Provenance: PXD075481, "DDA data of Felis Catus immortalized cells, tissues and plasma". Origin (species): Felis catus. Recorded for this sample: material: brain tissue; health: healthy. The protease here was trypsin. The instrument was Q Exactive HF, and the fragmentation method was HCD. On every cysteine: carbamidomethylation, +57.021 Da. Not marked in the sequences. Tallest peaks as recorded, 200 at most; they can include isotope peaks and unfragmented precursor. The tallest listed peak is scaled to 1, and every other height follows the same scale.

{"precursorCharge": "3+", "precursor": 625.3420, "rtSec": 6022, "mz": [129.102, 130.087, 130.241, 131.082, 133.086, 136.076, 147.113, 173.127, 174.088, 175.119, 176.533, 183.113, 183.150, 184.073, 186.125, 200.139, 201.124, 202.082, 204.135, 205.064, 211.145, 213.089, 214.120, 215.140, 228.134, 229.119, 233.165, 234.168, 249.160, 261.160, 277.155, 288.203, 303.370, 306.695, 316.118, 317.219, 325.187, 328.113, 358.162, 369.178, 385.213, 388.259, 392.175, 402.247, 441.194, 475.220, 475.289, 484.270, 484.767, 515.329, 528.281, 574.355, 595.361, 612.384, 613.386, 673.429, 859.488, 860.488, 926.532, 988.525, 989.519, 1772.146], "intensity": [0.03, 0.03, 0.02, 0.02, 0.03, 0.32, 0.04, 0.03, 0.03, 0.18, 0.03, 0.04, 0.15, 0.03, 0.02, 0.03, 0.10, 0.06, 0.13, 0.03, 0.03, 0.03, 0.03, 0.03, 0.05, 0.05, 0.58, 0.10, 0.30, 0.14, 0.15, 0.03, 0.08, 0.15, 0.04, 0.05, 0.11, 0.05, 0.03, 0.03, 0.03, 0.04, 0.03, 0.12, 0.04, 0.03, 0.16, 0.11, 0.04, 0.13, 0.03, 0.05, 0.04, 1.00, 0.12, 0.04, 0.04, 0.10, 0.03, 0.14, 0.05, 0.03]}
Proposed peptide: LYIDETVNSNIPINLR
Certainty: 90%
Mass error: +5.1 ppm
Explained intensity: 57%
Species: Felis catus
Fragment annotation: 136.076: imm. Y, 173.127: internal-TV-CO, 174.088: internal-NS-CO, 175.119: y1, 183.113: internal-TV-H2O, 183.150: internal-IP-CO, 184.073: internal-NS-H2O, 186.125: internal-VN-CO, 200.139: internal-NI-CO, 201.124: internal-TV, 202.082: internal-NS, 211.145: internal-IP, 214.120: internal-VN, 228.134: internal-NI, 229.119: internal-ID, 249.160: a2, 277.155: b2, 288.203: y2, 306.695: y5^2+, 325.187: internal-NIP, 358.162: internal-IDE, 402.247: y3, 515.329: y4, 595.361: y5-NH3, 612.384: y5, 613.386: y5 isotope